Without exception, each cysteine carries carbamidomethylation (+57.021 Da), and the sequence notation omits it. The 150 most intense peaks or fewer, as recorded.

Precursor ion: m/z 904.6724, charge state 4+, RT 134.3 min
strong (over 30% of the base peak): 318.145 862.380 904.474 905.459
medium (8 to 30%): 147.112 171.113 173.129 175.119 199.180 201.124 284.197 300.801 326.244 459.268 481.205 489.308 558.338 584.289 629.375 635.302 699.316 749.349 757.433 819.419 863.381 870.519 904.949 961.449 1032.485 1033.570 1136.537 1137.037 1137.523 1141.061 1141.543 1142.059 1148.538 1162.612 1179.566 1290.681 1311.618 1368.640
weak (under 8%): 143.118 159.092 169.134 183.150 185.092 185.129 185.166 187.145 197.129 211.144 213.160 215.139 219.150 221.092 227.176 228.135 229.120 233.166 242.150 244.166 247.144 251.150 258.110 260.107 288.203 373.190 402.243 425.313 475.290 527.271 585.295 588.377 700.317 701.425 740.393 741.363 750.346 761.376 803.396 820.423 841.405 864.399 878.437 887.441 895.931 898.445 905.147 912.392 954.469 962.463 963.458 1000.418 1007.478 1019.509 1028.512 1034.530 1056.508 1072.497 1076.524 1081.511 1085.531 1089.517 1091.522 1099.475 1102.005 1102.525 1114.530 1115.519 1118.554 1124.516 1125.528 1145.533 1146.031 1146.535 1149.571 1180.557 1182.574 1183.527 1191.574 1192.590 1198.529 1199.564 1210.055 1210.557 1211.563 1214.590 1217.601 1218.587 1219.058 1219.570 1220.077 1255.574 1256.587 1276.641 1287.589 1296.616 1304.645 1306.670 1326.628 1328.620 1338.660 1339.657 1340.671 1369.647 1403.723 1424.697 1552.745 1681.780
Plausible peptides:
* VEM(+15.99)EDAHTAVVGIPHGLEDWSFFAVYDGHAGSR (confidence 0.99)
Mods: oxidation on M3
Elemental formula: C161H231N43O51S
Share of listed intensity explained: 26%
Source protein: Protein phosphatase 1B (Ppm1b, P35815)
Organism: Rattus norvegicus
Neutral mass: 3614.660 Da
Residues whose order the peaks leave open: V1-E2, M3-A9, P14-H15, G16-W20, H29-S32
Peak labels:
imm(W) 159.09
y(1) 175.12
a(2) 201.12
b(2) 229.12
y(4)-NH3 373.19
y(5) 527.27
y(6) 584.29
y(6) iso1 585.30
y(7) 699.32
y(7) iso1 700.32
y(8) 862.38
y(8) iso1 863.38
y(9) 961.45
b(9) 1000.42
y(18)++ 1007.48
y(10) 1032.49
b(10) 1099.48
b(20)++ 1102.01
y(20)-H2O++ 1115.52
y(20)++ 1124.52
b(21)-H2O++ 1136.54
b(21)-H2O++ iso1 1137.04
b(21)++ 1145.53
b(21)++ iso1 1146.03
b(21)++ iso2 1146.54
y(11) 1179.57
b(11) 1198.53
b(22)-H2O++ 1210.06
b(22)-H2O++ iso1 1210.56
b(22)++ 1219.06
b(22)++ iso1 1219.57
b(22)++ iso2 1220.08
b(12) 1255.57
b(12) iso1 1256.59
b(13)-CH4SO 1304.65
y(12) 1326.63
b(13) 1368.64
b(13) iso1 1369.65

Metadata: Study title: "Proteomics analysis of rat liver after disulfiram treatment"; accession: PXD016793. The biological source of the sample is Rattus norvegicus. Sample details: strain: Sprague-Dawley; material: liver; treatment: disulfiram; dose: 100 mg/kg body weight; medium: standard diet; time: 12 weeks. The protein sample was treated with trypsin for digestion. How were the spectra acquired? On Q Exactive, using HCD.